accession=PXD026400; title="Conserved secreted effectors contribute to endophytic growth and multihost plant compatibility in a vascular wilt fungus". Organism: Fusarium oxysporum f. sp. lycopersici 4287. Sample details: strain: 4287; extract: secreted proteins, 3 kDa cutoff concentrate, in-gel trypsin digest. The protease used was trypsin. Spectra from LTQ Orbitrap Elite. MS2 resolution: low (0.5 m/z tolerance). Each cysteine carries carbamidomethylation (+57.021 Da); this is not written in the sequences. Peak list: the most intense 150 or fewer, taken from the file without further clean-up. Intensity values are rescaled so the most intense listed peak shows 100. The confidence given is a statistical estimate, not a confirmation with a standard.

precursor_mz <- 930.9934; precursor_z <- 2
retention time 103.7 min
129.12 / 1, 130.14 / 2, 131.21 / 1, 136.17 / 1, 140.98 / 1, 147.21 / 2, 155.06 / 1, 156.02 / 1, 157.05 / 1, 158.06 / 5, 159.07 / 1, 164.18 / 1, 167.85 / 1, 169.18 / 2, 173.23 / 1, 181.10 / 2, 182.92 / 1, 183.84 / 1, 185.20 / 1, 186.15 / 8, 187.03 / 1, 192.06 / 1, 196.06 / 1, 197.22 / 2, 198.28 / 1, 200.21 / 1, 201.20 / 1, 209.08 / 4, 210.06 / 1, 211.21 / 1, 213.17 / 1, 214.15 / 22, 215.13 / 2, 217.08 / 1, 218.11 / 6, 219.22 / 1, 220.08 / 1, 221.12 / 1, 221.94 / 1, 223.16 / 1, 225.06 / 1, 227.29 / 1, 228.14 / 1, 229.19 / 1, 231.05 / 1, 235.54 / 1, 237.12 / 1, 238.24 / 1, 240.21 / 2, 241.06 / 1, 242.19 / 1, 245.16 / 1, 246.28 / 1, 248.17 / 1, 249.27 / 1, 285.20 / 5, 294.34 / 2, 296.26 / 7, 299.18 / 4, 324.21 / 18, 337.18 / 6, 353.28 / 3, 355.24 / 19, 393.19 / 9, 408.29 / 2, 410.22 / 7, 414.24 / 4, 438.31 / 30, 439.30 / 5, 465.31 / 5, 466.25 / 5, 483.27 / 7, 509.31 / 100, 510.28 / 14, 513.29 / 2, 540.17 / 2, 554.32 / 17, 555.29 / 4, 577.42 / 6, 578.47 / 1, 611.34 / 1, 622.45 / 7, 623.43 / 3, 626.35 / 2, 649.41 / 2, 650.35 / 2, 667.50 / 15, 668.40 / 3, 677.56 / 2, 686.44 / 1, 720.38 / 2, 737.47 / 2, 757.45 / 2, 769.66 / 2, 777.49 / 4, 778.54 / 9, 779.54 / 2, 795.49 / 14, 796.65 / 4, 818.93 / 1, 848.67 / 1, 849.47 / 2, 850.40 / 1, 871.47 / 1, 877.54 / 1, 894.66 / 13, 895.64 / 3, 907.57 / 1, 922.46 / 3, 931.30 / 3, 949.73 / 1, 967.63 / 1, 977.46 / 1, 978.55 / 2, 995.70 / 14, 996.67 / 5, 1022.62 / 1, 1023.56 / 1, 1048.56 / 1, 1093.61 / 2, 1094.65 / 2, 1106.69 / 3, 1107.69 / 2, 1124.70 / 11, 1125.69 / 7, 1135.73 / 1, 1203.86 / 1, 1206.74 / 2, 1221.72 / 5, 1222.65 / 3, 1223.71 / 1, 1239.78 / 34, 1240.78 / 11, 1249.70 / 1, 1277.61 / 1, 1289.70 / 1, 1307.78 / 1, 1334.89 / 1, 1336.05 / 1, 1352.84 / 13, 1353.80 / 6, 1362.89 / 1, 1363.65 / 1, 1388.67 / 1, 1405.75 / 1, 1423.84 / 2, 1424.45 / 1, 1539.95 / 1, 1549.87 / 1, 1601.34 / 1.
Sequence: (-17.03)-QLVNALDETVQLAQHAK
Match confidence: near certain
Theoretical neutral mass: 1859.9741 Da
Error: -1.0 ppm
Share of listed intensity explained: 72%
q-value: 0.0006
Protein: Putative peptidase domain-containing protein (FOXG_11712, A0A0J9WR72)
Location: 92-108
Organism: Fusarium oxysporum
Residues the ladder does not order: Q1-V3, A16-K17
Explained peaks: 218.11: y(2) | 355.24: y(3) | 483.27: y(4) | 554.32: y(5) | 667.50: y(6) | 795.49: y(7) | 894.66: y(8) | 995.70: y(9) | 1124.70: y(10) | 1239.78: y(11) | 1352.84: y(12) | 769.66: y(14) 2+ | 324.21: b(3) | 438.31: b(4) | 509.31: b(5) | 622.45: b(6) | 737.47: b(7) | 337.18: y(3)-H2O | 465.31: y(4)-H2O | 466.25: y(4)-NH3 | 777.49: y(7)-H2O | 778.54: y(7)-NH3 | 1106.69: y(10)-H2O | 1221.72: y(11)-H2O | 720.38: b(7)-NH3 | 849.47: b(8)-NH3 | 296.26: a(3) | 410.22: a(4) | 439.30: b(4) 13C | 510.28: b(5) 13C | 555.29: y(5) 13C | 623.43: b(6) 13C | 668.40: y(6) 13C | 779.54: y(7)-NH3 13C | 796.65: y(7) 13C | 850.40: b(8)-NH3 13C | 895.64: y(8) 13C | 996.67: y(9) 13C | 1125.69: y(10) 13C | 1240.78: y(11) 13C | 1353.80: y(12) 13C